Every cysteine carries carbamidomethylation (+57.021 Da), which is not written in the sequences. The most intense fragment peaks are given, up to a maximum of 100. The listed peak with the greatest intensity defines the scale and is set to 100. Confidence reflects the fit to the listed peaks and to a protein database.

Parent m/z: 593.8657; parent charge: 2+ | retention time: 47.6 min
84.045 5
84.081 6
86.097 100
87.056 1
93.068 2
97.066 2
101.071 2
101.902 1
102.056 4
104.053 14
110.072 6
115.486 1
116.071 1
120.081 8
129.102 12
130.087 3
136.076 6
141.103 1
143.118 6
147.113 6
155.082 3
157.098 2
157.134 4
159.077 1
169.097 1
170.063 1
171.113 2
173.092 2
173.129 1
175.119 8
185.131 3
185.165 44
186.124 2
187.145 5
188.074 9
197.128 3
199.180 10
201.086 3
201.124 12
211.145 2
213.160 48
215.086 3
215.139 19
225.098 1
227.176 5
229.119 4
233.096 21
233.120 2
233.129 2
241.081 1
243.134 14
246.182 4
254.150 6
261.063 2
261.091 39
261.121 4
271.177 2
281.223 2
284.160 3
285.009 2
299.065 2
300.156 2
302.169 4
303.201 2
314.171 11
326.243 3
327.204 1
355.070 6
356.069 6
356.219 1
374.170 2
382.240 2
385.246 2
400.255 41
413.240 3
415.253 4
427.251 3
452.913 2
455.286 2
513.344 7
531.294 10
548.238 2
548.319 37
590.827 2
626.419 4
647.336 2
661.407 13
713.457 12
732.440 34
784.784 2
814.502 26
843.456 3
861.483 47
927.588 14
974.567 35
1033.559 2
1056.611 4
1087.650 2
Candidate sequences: {"VLIEALPYIR": 0.99}
Modified residues: none
Formula: C57H95N13O14
Theoretical neutral mass: 1185.7121 Da
Precursor error: +4.0 ppm
Share of listed intensity explained: 56%
Protein match: Acetylglutamate kinase (argB, B0MCG0)
Protein's organism: Anaerostipes caccae
Order not fixed by the main ion series: P7-I9
Explained peaks:
E-H2O immonium 84.045
L/I immonium 86.097
E immonium 102.056
Y immonium 136.076
internal EA-CO 173.092
y1 175.119
a2 185.165
internal LI-CO 199.180
internal EA 201.086
internal LP 211.145
b2 213.160
internal IE-CO 215.139
internal LI 227.176
internal PY-CO 233.129
internal IE 243.134
internal PY 261.121
y2-NH3 271.177
internal IEA 314.171
b3 326.243
internal LIE 356.219
b4 455.286
y4-NH3 531.294
y4 548.319
y5 661.407
y6 732.440
y7 861.483
y8 974.567
y9 1087.650

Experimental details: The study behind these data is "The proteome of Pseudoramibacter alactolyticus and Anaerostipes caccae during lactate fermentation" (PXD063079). The study's record names Anaerostipes caccae and Pseudoramibacter alactolyticus. Mid-exponential cell pellets lysed by bead beating in deoxycholate/B-PER, TCA precipitation, reduction/alkylation, trypsin digestion, C18 tip cleanup; label-free nanoLC-MS/MS on Q Exactive, C18, positive mode, Top10 DDA. The sample: material: cells; time: mid-exponential phase. The proteins were cleaved with trypsin. Instrument: Q Exactive (fragmentation by HCD).